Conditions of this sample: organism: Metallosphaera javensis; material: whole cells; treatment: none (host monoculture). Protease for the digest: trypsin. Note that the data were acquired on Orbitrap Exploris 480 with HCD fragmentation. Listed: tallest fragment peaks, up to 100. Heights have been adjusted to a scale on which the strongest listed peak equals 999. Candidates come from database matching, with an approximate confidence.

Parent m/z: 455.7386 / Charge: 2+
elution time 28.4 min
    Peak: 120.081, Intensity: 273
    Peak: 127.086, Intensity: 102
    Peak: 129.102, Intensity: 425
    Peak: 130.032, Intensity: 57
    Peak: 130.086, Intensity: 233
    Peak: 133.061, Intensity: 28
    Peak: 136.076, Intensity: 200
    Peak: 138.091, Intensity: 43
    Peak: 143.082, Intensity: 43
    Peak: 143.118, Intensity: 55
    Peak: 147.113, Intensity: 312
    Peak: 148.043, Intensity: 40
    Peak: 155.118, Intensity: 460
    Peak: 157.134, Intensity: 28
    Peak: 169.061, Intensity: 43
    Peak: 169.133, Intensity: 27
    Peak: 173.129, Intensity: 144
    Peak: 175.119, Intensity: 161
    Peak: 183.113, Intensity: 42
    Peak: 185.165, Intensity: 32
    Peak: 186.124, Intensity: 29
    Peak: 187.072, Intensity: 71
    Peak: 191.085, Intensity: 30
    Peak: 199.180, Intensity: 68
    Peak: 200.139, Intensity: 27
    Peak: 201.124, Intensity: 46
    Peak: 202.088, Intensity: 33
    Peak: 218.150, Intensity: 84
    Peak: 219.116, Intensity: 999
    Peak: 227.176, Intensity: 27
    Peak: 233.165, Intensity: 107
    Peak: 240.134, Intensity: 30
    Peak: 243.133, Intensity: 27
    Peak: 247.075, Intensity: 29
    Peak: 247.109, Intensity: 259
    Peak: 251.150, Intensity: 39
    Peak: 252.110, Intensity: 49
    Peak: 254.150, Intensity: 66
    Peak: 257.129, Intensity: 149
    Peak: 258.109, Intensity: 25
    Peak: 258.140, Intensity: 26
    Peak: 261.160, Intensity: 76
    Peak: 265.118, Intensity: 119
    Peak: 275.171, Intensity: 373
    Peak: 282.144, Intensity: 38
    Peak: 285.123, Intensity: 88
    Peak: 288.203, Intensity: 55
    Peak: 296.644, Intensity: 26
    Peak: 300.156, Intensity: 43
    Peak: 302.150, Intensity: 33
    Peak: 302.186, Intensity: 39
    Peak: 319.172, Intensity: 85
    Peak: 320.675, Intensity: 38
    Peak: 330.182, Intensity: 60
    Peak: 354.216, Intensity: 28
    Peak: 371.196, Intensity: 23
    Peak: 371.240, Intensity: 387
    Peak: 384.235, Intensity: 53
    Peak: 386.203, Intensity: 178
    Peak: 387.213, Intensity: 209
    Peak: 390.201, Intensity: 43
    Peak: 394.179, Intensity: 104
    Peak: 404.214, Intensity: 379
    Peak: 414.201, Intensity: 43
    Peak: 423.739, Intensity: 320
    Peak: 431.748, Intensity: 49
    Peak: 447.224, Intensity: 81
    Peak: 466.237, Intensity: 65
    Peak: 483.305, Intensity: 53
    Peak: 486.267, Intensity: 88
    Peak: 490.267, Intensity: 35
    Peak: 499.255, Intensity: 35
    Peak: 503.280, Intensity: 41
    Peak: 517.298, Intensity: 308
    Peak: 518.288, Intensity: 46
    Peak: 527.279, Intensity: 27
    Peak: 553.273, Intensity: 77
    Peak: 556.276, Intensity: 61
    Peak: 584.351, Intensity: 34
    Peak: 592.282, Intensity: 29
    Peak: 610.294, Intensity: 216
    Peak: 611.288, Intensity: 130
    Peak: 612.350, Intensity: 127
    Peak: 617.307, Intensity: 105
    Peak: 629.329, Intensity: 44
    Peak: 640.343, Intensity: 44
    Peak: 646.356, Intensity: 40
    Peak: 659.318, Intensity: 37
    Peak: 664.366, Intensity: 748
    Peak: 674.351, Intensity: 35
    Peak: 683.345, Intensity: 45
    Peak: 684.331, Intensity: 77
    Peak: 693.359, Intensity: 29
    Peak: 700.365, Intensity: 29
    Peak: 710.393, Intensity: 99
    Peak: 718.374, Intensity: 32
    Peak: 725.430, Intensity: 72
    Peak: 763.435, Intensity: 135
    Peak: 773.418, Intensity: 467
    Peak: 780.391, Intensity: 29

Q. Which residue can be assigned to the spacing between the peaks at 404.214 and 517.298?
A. Gap of 113.084 observed, consistent with residue mass 113.084 for leucine or isoleucine (L/I).

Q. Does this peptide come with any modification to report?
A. Yes, as follows: oxidation on M1.

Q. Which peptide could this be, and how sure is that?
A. M[Oxidation]VFIEGAK
Assignment confidence: very high

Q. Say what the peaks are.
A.
ion	m/z
imm. F	120.081
y1-H2O	129.102
y1-NH3	130.086
y1	147.113
int EG-H2O	169.061
b2-CH4SO	183.113
int EG	187.072
y2-H2O	200.139
y2-NH3	201.124
y2	218.150
a2	219.116
int FI-CO	233.165
int IE	243.133
b2	247.109
int EGA	258.109
int FI	261.160
y3	275.171
int IEG-H2O	282.144
int IEG	300.156
b3-CH4SO	330.182
y4-H2O	386.203
int FIE	390.201
b3	394.179
y4	404.214
precursor-CH4SO++	423.739
precursor-NH3++	447.224
y5	517.298
b6-CH4SO	629.329
y6-H2O	646.356
y6	664.366
b7-CH4SO	700.365
y7	763.435